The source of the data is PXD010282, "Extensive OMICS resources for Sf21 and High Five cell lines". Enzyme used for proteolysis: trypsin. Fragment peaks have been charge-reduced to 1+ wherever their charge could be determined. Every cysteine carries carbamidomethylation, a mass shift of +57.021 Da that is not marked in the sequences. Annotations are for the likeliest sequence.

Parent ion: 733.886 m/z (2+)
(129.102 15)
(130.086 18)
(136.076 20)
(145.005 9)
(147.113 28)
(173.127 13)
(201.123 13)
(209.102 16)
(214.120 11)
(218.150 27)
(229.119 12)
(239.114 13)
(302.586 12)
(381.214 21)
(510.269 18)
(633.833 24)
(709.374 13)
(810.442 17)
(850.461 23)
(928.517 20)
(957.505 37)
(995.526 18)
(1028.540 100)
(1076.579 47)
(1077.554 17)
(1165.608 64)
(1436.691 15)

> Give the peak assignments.
147.11 → y1+ +K
218.15 → y2+ +A
381.21 → y3+ +Y
810.44 → y8+
957.51 → y9+ +F
1028.54 → y10+ +A
1165.61 → y11+ +H
633.83 → y12++ +T
201.12 → b2+ +SL
510.27 → b5+ +THA
129.10 → y1-H2O+
130.09 → y1-NH3+
173.13 → a2+
209.10 → internal-HA
239.11 → internal-TH
136.08 → imm Y

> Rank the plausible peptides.
1. SLTHAFTVASAYAK: high, 99%

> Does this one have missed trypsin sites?
There are none.

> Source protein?
39S ribosomal protein L37, mitochondrial (LOC113504867, A0A7E5WS78, Trichoplusia ni), residues 311 to 324.